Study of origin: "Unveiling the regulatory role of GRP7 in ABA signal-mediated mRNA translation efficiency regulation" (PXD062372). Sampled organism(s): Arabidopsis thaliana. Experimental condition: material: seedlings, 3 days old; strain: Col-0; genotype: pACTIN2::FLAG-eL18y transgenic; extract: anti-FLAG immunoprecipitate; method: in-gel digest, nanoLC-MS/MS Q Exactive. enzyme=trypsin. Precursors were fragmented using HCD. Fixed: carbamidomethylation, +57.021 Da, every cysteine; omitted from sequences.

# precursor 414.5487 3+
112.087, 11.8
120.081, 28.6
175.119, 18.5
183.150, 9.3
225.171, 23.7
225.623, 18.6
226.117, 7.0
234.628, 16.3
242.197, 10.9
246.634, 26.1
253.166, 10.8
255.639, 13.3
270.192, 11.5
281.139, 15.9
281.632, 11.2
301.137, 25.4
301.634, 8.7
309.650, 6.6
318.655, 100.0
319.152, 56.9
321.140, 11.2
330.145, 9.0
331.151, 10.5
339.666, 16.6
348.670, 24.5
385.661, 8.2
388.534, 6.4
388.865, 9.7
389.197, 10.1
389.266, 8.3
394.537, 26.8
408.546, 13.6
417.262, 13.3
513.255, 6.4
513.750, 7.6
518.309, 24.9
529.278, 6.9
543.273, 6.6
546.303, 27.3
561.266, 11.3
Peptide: RIFEGEALLR with a calcium ion in place of two protons (+37.947 Da); the site is not settled (very likely)
Precursor neutral mass: 1240.624 Da
Peaks accounted for: y1 (175.119), y6 2+ (348.670), y9 2+ (543.273), b2 (270.192), b3 (417.262), b4 (546.303), b6 2+ (385.661), y6-H2O 2+ (339.666), b2-NH3 (253.166), b4-NH3 (529.278), a2 (242.197), a3 (389.266), a4 (518.309), parent-H2O 3+ (408.546), R-NH3 immonium (112.087), F immonium (120.081)